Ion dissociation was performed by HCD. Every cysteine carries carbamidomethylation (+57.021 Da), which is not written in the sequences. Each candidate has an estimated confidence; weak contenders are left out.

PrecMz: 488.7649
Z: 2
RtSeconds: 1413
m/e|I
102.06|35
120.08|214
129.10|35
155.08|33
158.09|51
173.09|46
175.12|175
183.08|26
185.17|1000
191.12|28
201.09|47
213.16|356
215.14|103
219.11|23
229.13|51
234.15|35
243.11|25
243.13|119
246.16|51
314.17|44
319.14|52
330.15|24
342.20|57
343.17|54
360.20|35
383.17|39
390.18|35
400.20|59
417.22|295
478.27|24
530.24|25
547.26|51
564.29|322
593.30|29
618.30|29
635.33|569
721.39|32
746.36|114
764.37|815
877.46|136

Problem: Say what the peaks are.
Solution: y1 +R 175.12 | y2 +A 246.16 | y3 +N 360.20 | y4 +G 417.22 | y5 +F 564.29 | y6 +A 635.33 | y7 +E 764.37 | y8 +L 877.46 | b2 +VL 213.16 | b3 +E 342.20 | y1-NH3 158.09 | y2-NH3 229.13 | y3-NH3 343.17 | y4-NH3 400.20 | y5-NH3 547.26 | y6-NH3 618.30 | y7-H2O 746.36 | a2 185.17 | internal EA-CO 173.09 | internal EA-H2O 183.08 | internal AF-CO 191.12 | internal EA 201.09 | internal LE-CO 215.14 | internal AF 219.11 | internal GNA 243.11 | internal LE 243.13 | internal LEA 314.17 | internal FGN 319.14 | internal AFGN 390.18 | immonium E 102.06 | immonium F 120.08

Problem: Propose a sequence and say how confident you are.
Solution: VLEAFGNAR
Match confidence: high, 99%

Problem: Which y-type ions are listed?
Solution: y1, y2, y3, y4, y5, y6, y7 and y8.

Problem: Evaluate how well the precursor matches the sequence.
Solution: m/z calculated: 488.7642. Resulting error: +1.5 ppm.

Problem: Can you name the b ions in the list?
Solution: b2 and b3.